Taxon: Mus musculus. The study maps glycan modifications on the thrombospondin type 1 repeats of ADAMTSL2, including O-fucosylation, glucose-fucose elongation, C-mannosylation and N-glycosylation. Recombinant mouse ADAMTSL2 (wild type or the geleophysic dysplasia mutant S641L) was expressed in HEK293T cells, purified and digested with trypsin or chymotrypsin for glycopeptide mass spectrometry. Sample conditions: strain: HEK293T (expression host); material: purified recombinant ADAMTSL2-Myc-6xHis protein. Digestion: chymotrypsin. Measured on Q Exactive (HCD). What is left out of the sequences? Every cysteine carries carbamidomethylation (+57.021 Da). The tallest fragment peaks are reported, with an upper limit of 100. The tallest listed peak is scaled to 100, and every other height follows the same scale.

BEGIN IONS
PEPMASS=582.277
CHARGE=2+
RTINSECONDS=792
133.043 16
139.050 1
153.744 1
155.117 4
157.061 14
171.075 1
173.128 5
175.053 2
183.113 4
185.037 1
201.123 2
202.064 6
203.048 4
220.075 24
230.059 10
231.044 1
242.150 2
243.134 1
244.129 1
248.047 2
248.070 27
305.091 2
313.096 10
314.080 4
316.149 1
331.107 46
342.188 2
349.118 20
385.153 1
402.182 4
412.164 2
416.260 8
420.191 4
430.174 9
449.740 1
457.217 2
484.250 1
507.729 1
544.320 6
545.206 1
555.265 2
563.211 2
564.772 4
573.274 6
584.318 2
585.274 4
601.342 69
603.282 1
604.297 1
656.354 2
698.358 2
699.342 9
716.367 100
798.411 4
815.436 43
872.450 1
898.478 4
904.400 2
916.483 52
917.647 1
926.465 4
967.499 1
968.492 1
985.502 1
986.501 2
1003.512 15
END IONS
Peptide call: CSTVDGQRQL (99%)
Modified residues: only the fixed ones
Monoisotopic mass: 1162.5401 Da
Intensity explained: 84%
Measured neutral mass: 1162.539 Da
Peptide ends: one end was not made by the enzyme
Residues the ladder does not order: Q9-L10
Ion assignments:
133.04 → a1
173.13 → internal TV-CO
183.11 → internal TV-H2O
201.12 → internal TV
220.08 → a2
230.06 → b2-H2O
242.15 → y2-H2O
243.13 → y2-NH3
248.07 → b2
316.15 → internal TVD
331.11 → b3-H2O
342.19 → internal GQR
349.12 → b3
416.26 → y3
430.17 → b4-H2O
449.74 → y8-H2O²⁺
457.22 → internal DGQR
507.73 → b9-H2O²⁺
544.32 → y4
545.21 → b5-H2O
563.21 → b5
573.27 → precursor-H2O²⁺
584.32 → y5-NH3
601.34 → y5
698.36 → y6-H2O
699.34 → y6-NH3
716.37 → y6
798.41 → y7-NH3
815.44 → y7
898.48 → y8-H2O
904.40 → b8
916.48 → y8
985.50 → y9-H2O
1003.51 → y9